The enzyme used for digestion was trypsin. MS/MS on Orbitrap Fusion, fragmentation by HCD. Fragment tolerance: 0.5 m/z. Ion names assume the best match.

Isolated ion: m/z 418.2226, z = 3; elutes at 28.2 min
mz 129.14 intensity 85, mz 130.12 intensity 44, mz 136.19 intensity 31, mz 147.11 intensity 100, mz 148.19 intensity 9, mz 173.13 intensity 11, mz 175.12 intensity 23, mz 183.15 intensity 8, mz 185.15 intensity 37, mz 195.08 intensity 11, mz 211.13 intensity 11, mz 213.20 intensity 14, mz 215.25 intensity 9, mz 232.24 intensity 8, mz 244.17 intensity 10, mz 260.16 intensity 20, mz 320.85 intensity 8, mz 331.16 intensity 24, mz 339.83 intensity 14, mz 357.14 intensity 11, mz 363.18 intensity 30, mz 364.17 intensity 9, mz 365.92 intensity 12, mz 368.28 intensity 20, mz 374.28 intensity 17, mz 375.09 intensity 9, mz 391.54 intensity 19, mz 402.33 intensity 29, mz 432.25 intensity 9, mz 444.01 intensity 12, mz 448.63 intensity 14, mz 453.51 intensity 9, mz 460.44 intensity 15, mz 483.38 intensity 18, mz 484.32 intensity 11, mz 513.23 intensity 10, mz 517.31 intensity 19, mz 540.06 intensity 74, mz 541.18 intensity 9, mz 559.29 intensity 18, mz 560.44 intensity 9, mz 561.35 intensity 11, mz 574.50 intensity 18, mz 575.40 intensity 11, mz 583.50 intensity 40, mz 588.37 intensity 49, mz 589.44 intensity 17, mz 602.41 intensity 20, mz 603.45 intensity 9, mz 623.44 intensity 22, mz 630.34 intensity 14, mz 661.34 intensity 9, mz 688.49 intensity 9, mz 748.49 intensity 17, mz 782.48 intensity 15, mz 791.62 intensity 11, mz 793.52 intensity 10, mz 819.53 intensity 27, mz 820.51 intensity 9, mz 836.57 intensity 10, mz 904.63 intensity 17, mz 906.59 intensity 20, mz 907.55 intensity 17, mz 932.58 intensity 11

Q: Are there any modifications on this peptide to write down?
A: No, there is none to report.

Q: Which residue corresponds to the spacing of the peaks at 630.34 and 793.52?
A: The two peaks differ by 163.18; this matches tyrosine (Y), residue mass 163.06.

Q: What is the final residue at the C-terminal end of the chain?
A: The residue is lysine (K).

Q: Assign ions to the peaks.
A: y1 +K 147.11; y3 +AL 331.16; y4 +E 460.44; y5 +Y 623.44; y8^2+ +RGE 483.38; y9^2+ +L 540.06; y10^2+ +S 583.50; b2 +SS 175.12; b6 630.34; b7 +Y 793.52; y1-H2O 129.14; y2 or a3 260.16; imm Y 136.19

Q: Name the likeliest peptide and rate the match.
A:
1. SSLRGEYEALK (prob. 0.99)

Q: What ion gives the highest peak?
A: It is y1 at m/z 147.11: the last residue (K), charge 1+.

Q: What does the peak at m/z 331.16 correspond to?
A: The peak at m/z 331.16 is the ion y3, which here means the last 3 residues (ALK), charge 1+.

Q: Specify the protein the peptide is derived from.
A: Aminotransferase class I/II-fold pyridoxal phosphate-dependent enzyme (KEC54_03685, A0AAX3WJD6), residues 17 to 27; the same sequence is also encoded elsewhere (other genes: 2).

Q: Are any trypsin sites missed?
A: 1 missed, following R4.